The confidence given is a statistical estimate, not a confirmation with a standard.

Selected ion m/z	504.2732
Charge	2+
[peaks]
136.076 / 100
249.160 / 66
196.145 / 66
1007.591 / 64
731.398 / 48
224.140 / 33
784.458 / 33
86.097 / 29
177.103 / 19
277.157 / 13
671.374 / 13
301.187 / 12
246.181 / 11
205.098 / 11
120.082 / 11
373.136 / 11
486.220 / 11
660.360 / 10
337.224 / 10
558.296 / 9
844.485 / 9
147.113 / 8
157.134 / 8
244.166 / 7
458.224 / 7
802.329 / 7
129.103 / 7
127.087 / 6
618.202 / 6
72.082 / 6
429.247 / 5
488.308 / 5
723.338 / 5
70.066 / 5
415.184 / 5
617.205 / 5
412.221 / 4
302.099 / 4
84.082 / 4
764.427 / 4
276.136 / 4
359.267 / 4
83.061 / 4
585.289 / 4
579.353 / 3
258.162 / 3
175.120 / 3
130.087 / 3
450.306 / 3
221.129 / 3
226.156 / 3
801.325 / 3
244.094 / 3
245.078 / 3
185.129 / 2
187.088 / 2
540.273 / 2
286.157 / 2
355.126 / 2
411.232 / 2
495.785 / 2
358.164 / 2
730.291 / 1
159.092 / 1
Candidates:
1) YLAGDEIVK	high
PTMs: none | Mass error: -1.7 ppm | Bonds covered: 7 of 8 | Protein: Pyruvate carboxylase (SMACR_05967, A0A8S8ZUM7) | Protein positions: 83-91 | Termini: one end was not made by the enzyme | Residues the ladder does not order: G4-D5
Peak assignments: 136.076: imm(Y) | 249.160: a2 | 731.398: y7 | 86.097: imm(L/I) | 277.157: b2 | 246.181: y2 | 373.136: int. AGDE | 660.360: y6 | 844.485: y8 | 147.113: y1 | 157.134: int. LA-CO | 129.103: y1-H2O | 72.082: imm(V) | 488.308: y4 | 415.184: int. GDEI | 302.099: int. GDE | 84.082: imm(K-NH3) | 359.267: y3 | 130.087: y1-NH3 | 244.094: int. AGD | 245.078: int. DE | 185.129: int. LA | 358.164: int. DEI

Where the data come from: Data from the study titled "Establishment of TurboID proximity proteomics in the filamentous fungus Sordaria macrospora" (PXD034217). The material is from Sordaria macrospora. Mycelium ground in liquid nitrogen, lysed, SDS-denatured; biotinylated proteins enriched on Strep-Tactin Sepharose, short SDS-PAGE, in-gel trypsin digest, C18 StageTips; nanoLC C18 50 cm, Q Exactive HF, HCD, label-free quantification (MaxQuant). Protein cleavage by trypsin. Instrument: Q Exactive HF. Charge deconvolution was applied to those fragments whose charge was readable.